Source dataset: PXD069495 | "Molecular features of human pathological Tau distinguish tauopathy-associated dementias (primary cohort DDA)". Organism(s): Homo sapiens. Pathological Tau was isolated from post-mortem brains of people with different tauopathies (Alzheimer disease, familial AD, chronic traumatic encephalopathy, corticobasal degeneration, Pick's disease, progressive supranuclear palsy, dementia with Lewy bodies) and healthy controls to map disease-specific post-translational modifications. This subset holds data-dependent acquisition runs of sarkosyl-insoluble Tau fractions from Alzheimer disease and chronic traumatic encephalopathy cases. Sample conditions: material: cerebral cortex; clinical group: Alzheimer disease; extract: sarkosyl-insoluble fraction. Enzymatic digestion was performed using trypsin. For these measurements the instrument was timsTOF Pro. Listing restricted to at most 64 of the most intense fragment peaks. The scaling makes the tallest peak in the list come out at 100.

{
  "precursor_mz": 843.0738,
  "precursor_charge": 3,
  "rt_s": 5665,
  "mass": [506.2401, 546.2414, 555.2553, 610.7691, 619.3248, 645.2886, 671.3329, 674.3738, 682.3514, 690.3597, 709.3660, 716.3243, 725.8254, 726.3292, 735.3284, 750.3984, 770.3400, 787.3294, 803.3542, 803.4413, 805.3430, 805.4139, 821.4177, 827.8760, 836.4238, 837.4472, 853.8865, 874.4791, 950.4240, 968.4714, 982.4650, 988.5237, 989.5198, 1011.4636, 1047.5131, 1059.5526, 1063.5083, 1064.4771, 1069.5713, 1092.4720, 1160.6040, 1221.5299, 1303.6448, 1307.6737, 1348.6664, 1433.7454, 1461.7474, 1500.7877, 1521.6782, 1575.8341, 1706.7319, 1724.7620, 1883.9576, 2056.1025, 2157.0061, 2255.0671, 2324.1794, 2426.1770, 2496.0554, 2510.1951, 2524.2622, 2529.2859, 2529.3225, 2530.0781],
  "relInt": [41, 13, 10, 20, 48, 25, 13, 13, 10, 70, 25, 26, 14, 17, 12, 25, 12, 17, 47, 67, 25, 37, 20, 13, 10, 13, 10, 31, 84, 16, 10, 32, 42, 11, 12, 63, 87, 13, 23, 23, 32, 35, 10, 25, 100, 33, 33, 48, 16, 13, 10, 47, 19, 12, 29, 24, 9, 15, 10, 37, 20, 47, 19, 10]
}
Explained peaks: 506.2401 = y4, 619.3248 = y5 +L, 690.3597 = y6 +A, 803.4413 = y7 +L, 874.4791 = y8 +A, 988.5237 = y9 +N, 1059.5526 = y10 +A, 1160.6040 = y11 +T, 1307.6737 = y12 +F, 805.3430 = b7, 1092.4720 = b9 +C[Propionamide]L, 610.7691 = b10++ +Q, 770.3400 = b13++ +FTA, 1724.7620 = b15 +NA, 709.3660 = y13-H2O++, 982.4650 = y17-NH3++, 787.3294 = b7-H2O, 725.8254 = b12-H2O++, 1521.6782 = b13-H2O, 1706.7319 = b15-H2O, 853.8865 = b15-H2O++, 1064.4771 = a9, 726.3292 = b12-H2O++ isotope
Ranking: {"EGMTKEEC[Propionamide]LQFTANALALAMER": "confident, 99%"}
PTMs: propionamide on C8
Chemical formula: C106H175N29O36S3
Theoretical neutral mass: 2526.1917 Da
Precursor mass error: +3.1 ppm
Intensity explained: 38%
Source protein: Proteasome subunit beta type-6 (PSMB6, P28072)
Residues: 179-200
Precursor neutral mass: 2526.200 Da
Stretches of unproven order: E1-E7, C8-L9, A19-R22